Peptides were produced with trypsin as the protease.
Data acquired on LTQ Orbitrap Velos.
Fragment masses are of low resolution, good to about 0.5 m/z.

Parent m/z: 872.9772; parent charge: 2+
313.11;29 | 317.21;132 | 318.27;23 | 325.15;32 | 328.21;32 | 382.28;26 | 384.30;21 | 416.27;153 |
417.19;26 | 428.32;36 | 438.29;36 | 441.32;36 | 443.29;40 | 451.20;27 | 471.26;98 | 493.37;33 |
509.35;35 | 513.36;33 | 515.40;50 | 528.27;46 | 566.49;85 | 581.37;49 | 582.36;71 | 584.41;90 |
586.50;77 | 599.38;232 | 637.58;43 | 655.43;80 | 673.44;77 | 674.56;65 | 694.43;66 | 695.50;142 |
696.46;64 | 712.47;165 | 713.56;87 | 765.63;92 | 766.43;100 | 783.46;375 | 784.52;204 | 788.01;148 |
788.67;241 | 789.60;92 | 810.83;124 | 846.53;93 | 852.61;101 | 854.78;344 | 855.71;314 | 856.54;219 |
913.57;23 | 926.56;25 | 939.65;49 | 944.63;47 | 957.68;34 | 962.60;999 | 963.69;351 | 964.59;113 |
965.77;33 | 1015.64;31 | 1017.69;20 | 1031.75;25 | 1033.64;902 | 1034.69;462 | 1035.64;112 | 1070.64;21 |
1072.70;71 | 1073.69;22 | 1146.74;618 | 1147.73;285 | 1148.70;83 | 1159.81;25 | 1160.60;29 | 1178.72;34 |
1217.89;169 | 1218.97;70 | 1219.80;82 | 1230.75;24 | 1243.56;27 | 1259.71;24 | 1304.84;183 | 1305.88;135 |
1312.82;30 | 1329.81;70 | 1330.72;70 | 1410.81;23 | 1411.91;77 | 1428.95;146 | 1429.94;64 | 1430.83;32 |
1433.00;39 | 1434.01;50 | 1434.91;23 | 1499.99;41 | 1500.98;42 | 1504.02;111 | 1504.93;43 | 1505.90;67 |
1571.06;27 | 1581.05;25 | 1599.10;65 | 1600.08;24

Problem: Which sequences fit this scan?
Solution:
#1 LQAQSALASSDSAVVAVK [near certain, 99%]

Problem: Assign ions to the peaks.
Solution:
962.60: y10
1033.64: y11
1146.74: y12
1034.69: y11+i
783.46: b8
963.69: y10+i
1147.73: y12+i
788.67: y8
599.38: b6
784.52: b8+i
1304.84: y14
1217.89: y13
712.47: b7
416.27: y4
1428.95: b15
695.50: b7-17
1305.88: y14+i
317.21: y3
1504.02: y16
852.61: b9-18
766.43: b8-17
765.63: b8-18
789.60: y8+i
713.56: b7+i
655.43: y7-18
673.44: y7
586.50: y6
1411.91: b15-17
582.36: b6-17
1072.70: b11
1218.97: y13+i
1330.72: b14+i
1329.81: b14
694.43: b7-18
1599.10: b17
696.46: b7-17+i
1429.94: b15+i
515.40: y5
939.65: b10-18
581.37: b6-18
944.63: y10-18
528.27: b5
1504.93: y16+i
1500.98: b16+i
1499.99: b16
441.32: b4
957.68: b10
1015.64: y11-18
1312.82: b14-17
417.19: y4+i
1581.05: b17-18
1159.81: b12
1230.75: b13
1600.08: b17+i
1410.81: b15-18
1073.69: b11+i

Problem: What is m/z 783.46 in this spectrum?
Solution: Peak m/z 783.46 -> b8: the first 8 residues (LQAQSALA), charge 1+.

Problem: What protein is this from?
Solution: Mitochondrial carnitine/acylcarnitine carrier-like protein (POPTR_003G091500, B9N2N2, Populus trichocarpa), residues 132 to 149 (other genes whose proteins hold it: 4).

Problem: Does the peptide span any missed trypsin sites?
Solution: Count: 0.

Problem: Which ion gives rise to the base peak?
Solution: Peak m/z 962.60 -> y10: the last 10 residues (SSDSAVVAVK), charge 1+.